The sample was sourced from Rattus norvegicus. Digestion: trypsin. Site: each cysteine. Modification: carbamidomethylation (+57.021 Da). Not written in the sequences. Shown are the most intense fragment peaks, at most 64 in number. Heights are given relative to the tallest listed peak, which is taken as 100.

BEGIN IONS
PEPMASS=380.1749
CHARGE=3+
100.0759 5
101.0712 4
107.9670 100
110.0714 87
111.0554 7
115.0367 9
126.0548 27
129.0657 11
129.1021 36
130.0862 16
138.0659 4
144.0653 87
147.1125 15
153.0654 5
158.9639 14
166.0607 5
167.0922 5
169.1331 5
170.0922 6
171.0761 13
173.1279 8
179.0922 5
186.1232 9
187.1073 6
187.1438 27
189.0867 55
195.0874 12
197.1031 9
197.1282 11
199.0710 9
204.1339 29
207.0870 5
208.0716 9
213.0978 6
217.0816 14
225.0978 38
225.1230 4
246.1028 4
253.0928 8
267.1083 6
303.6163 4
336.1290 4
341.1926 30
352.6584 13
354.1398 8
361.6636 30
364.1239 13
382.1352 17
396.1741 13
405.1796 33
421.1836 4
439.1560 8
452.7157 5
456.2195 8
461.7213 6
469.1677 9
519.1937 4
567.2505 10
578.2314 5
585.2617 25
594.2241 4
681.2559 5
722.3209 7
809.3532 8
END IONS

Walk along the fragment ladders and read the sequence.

The neutral mass is 1137.503 Da for the 3+ precursor at m/z 380.1749.

Here is the y series, read from the C-terminus and starting from water plus a proton (19.018):
y1 147.1125: +128.0947 = K
y2 204.1339: +57.0214 = G
y3 341.1926: +137.0587 = H
y4 456.2195: +115.0269 = D
y5 585.2617: +129.0422 = E
y6 722.3209: +137.0592 = H
y7 809.3532: +87.0323 = S
Last y -> MH+ (whole peptide): 329.16 = a stretch of undetermined residues

What the steps support is (329.16 Da)SHEDHGK; they leave the rest open.

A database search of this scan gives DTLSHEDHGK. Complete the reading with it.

Gap 329.16 -> DTL (329.159)
The peptide's calculated mass is 1137.505 Da.

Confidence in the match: 99%
Peak assignments:
m/z 110.0714: immonium H
m/z 129.1021: y1-H2O
m/z 130.0862: y1-NH3
m/z 147.1125: y1
m/z 167.0922: int(HG-CO)
m/z 186.1232: y2-H2O
m/z 187.1073: y2-NH3
m/z 189.0867: a2
m/z 195.0874: int(HG)
m/z 197.1031: int(SH-CO)
m/z 199.0710: b2-H2O
m/z 204.1339: y2
m/z 207.0870: int(SH-H2O)
m/z 217.0816: b2
m/z 225.0978: int(SH)
m/z 253.0928: int(DH)
m/z 267.1083: int(HE)
m/z 336.1290: int(SHE-H2O)
m/z 341.1926: y3
m/z 352.6584: y6-H2O^2
m/z 354.1398: int(SHE)
m/z 361.6636: y6^2
m/z 364.1239: int(HED-H2O)
m/z 382.1352: int(HED)
m/z 396.1741: y7-H2O^2
m/z 405.1796: y7^2
m/z 439.1560: int(EDHG)
m/z 452.7157: y8-H2O^2
m/z 456.2195: y4
m/z 461.7213: y8^2
m/z 469.1677: int(SHED)
m/z 519.1937: int(HEDH)
m/z 567.2505: y5-H2O
m/z 585.2617: y5
m/z 722.3209: y6
m/z 809.3532: y7